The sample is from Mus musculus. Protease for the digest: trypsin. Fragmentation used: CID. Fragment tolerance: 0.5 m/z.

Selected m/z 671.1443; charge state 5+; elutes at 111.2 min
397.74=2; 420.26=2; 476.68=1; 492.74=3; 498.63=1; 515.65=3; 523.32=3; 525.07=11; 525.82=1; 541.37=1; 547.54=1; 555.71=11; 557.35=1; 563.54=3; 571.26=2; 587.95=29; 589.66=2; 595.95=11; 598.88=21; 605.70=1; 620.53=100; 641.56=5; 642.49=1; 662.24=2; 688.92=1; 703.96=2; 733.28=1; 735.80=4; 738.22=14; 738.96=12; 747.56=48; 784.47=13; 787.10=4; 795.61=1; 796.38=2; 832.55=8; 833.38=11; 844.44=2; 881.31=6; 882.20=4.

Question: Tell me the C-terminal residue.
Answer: Lysine (K)

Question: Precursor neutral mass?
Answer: 3350.685 Da, obtained as 5 × (m/z − 1.00728).

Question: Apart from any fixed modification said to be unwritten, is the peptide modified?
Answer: Yes, it carries a TMT 6/10/11-plex tag on the N-terminus, phosphorylation on S17 and a TMT 6/10/11-plex tag on K26.

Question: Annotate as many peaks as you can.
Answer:
  595.95 y(9)++
  833.38 y(13)++
  620.53 y(15)+++
  598.88 b(8)++
  703.96 b(10)++
  747.56 b(11)++
  555.71 y(13)+++ or y(14)-H3PO4+++
  587.95 y(15)-H3PO4+++ or y(14)+++

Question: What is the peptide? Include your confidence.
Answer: {"(tmt)-EVHDELEDLPSPPPPLS(ph)PPPTTSPHK(tmt)": "90%", "(tmt)-EVHDELEDLPSPPPPLSPPPTTS(ph)PHK(tmt)": "5%"}